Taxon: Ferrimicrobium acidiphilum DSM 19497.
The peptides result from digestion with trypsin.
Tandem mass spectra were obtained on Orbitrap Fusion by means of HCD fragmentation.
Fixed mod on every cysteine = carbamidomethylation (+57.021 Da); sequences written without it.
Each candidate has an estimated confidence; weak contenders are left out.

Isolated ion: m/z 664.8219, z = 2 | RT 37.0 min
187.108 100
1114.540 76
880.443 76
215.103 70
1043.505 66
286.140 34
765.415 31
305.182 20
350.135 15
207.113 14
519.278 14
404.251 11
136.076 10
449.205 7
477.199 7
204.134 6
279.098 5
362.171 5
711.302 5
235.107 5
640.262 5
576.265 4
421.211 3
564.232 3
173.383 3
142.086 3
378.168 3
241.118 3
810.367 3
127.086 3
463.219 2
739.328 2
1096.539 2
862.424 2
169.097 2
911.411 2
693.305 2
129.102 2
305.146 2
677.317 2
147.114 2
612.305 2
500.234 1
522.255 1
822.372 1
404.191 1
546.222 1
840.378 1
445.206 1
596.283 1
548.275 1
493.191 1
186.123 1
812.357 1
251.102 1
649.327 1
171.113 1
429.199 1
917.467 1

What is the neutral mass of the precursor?
1327.629 Da [(m/z − 1.00728) × 2].

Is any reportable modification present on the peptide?
Yes. Mods: deamidation on N1.

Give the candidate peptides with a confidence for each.
- N[Deamidated]VAYDVFDVTGK (high)

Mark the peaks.
* 129.102 = y1-H2O
* 136.076 = Imm-Y
* 147.114 = y1
* 171.113 = internal-VA
* 186.123 = y2-H2O
* 187.108 = a2
* 204.134 = y2
* 207.113 = internal-AY-CO
* 215.103 = b2
* 235.107 = internal-AY
* 251.102 = internal-YD-CO
* 279.098 = internal-YD
* 286.140 = b3
* 305.182 = y3
* 350.135 = internal-AYD
* 362.171 = internal-DVF
* 378.168 = internal-YDV
* 404.251 = y4
* 421.211 = a4
* 449.205 = b4
* 463.219 = internal-FDVT
* 477.199 = internal-DVFD
* 519.278 = y5
* 522.255 = y9 2+
* 546.222 = b5-H2O
* 564.232 = b5
* 765.415 = y7
* 810.367 = b7
* 862.424 = y8-H2O
* 880.443 = y8
* 1043.505 = y9
* 1096.539 = y10-H2O
* 1114.540 = y10

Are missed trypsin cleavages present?
Missed sites: 0.

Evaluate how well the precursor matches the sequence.
The expected m/z is 664.8221, making the error -0.3 ppm.

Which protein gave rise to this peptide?
Citrate synthase (aarA, A0A0D8FWD8), residues 317 to 328.